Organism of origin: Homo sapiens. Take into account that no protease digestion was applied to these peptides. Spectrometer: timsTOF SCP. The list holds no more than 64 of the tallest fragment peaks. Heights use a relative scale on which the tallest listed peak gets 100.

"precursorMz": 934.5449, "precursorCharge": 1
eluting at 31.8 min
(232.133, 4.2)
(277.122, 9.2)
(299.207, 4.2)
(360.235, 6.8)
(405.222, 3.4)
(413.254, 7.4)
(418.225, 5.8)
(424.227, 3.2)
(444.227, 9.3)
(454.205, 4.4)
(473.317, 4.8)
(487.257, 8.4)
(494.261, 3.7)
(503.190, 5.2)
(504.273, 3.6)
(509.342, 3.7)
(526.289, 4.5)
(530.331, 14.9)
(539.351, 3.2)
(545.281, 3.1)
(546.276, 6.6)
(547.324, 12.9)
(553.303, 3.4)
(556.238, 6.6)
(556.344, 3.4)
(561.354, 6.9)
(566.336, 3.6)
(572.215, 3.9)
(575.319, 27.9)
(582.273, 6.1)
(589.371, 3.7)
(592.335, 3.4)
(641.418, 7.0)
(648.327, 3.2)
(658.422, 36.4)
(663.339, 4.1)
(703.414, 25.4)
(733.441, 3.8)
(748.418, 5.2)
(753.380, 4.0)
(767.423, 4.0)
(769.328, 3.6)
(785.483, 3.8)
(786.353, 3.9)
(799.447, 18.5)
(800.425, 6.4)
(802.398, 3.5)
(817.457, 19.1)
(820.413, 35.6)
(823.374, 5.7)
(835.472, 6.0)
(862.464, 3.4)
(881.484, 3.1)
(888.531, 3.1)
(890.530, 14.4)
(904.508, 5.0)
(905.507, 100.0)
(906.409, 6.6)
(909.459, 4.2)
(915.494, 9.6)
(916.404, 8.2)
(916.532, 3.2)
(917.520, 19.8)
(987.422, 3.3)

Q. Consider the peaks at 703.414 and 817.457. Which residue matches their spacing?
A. Taking the difference yields 114.043, in agreement with asparagine (N), residue mass 114.043.

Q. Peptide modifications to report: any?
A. No reportable modification.

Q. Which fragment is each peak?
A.
| m/z | ion |
|---|---|
| 232.133 | y2 |
| 360.235 | y3 |
| 473.317 | y4 |
| 530.331 | y5 |
| 658.422 | y6 |
| 277.122 | b2 |
| 405.222 | b3 |
| 575.319 | b5 |
| 703.414 | b6 |
| 817.457 | b7 |
| 641.418 | y6-NH3 |
| 444.227 | b4-H2O |
| 799.447 | b7-H2O |
| 800.425 | b7-NH3 |
| 547.324 | a5 |
| 916.532 | precursor-H2O |
| 917.520 | precursor-NH3 |
| 299.207 | internal KGL |
| 413.254 | internal GLKN |

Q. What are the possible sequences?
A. FEKGLKNV, 99%

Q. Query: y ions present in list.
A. y2, y3, y4, y5 and y6.

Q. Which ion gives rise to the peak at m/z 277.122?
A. m/z 277.122 is assigned as b2, that is, the first 2 residues (FE), charge 1+.

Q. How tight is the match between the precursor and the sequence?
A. The expected m/z is 934.5356, making the error +9.9 ppm.

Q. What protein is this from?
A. F-box/LRR-repeat protein 5 (FBXL5, Q9UKA1), residues 92 to 99.